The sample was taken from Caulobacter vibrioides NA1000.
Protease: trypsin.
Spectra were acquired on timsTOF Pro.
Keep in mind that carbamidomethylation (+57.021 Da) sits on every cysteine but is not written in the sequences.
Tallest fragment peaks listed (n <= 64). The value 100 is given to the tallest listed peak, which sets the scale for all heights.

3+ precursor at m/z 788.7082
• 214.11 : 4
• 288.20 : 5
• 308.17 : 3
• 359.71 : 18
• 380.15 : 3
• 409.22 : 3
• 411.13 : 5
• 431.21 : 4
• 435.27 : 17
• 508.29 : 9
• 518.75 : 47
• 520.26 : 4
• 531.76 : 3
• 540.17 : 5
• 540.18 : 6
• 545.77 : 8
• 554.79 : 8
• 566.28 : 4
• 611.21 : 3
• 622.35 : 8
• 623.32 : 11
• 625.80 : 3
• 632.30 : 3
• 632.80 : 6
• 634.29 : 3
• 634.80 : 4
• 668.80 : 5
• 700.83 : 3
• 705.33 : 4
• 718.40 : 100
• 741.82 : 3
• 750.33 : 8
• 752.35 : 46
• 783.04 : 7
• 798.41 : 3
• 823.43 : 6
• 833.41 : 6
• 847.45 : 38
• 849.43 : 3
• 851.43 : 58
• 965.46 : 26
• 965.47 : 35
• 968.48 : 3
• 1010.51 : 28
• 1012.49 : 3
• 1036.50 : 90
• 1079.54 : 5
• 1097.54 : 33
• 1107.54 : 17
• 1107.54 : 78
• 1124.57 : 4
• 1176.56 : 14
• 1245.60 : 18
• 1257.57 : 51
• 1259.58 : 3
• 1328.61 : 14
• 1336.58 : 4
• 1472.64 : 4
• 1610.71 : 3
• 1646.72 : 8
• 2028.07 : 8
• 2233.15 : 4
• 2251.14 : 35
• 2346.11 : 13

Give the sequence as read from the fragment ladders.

Charge 3+ and m/z 788.7082 put the neutral mass of the precursor at 2363.103 Da.

We read the y series from the C-terminus, starting from water plus a proton (19.018):
y2 288.20: +269.18 = a gap (could be L/I + R, in either order)
y3 435.27: +147.07 = F
y5 718.40: +283.13 = a gap (could be P + W, in either order)
y6 847.45: +129.05 = E
y7 1010.51: +163.06 = Y
y8 1097.54: +87.03 = S
y9 1257.57: +160.03 = C(+57.02)
y10 1328.61: +71.04 = A
Beyond the last y ion, up to the whole peptide (MH+): 1035.50 = residues not identified by this step

The b-ion series, read from the N-terminus, with a start of 1.007 (one proton):
b ion 308.17: +307.16 = residues not identified by this step
b ion 409.22: +101.05 = T
b ion 508.29: +99.07 = V
b ion 623.32: +115.03 = D
b ion 752.35: +129.03 = E
b ion 851.43: +99.08 = V
b ion 965.47: +114.04 = N
b ion 1036.50: +71.03 = A
b ion 1107.54: +71.04 = A
b ion 1646.72: +539.18 = residues not identified by this step

Combined: [307.16 Da]TVDEVNAACSYE[283.13 Da]F[269.18 Da]. These steps give only the mass of each gap.

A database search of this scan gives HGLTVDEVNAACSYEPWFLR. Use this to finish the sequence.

307.16 Da is HGL, whose residues add up to 307.164.
283.13 Da is PW, whose residues add up to 283.132.
269.18 Da is LR, whose residues add up to 269.185.
Whole peptide: calculated 2363.100 Da, measured 2363.103.

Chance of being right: 99%
Matched peaks:
288.20  y2
308.17  b3
359.71  y5^2+
380.15  int SYE
409.22  b4
411.13  int CSY
431.21  int PWF
435.27  y3
508.29  b5
518.75  b10^2+
545.77  b11-17^2+
623.32  b6
634.29  b12^2+
668.80  b13-18^2+
718.40  y5
750.33  b14-18^2+
752.35  b7
783.04  precursor-17^3+
823.43  a8
833.41  b8-18
847.45  y6
851.43  b8
965.47  b9
1010.51  y7
1036.50  b10
1079.54  y8-18
1097.54  y8
1107.54  b11
1257.57  y9
1328.61  y10
1336.58  b13-18
1646.72  b15